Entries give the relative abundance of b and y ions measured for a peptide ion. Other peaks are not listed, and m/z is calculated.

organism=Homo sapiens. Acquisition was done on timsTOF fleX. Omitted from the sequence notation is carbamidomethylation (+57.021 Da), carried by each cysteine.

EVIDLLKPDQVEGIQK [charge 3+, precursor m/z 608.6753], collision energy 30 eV
627.856 <57> = y11^2
798.454 <100> = y14^2
916.473 <25> = y8
1013.526 <71> = y9
1141.621 <39> = y10

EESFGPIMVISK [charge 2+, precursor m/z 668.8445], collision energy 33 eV
550.214 <34> = b5
760.351 <85> = b7
844.496 <69> = y8
891.392 <48> = b8
990.460 <78> = b9
991.565 <100> = y9
1078.597 <66> = y10

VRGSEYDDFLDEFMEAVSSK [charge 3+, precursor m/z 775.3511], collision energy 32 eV
535.233 <30> = b9^2
649.288 <64> = b11^2
898.390 <91> = y15^2
898.434 <58> = y8
917.385 <43> = b15^2
922.390 <13> = b8
952.904 <64> = b16^2
1002.438 <61> = b17^2
1006.427 <14> = y17^2
1027.476 <100> = y9
1069.458 <66> = b9
1142.503 <48> = y10
1182.543 <13> = b10
1255.588 <74> = y11

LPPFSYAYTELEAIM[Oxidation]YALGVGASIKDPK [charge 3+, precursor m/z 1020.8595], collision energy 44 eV
815.462 <76> = y8
889.971 <94> = y17^2
939.461 <23> = b8
946.514 <77> = y18^2
971.552 <39> = y10
1011.035 <100> = y19^2
1040.509 <65> = b9
1061.559 <85> = y20^2
1084.636 <94> = y11